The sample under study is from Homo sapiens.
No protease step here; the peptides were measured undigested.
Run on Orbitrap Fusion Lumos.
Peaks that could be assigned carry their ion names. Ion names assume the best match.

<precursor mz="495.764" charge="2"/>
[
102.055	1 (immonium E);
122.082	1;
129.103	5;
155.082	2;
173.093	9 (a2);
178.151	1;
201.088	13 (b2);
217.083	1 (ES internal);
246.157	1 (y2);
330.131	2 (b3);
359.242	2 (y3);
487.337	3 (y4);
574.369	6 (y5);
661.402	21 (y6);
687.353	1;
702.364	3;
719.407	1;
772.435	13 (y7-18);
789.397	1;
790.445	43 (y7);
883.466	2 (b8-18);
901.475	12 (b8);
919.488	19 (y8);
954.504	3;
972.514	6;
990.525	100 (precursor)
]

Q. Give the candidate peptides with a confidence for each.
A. AEESSKIRA, 0.99

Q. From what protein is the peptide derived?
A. Signal recognition particle receptor subunit alpha (SRPRA, P08240), residues 124 to 132.

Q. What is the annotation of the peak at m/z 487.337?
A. m/z: 487.337 | Ion: y4 | Description: the last 4 residues (KIRA), charge 1+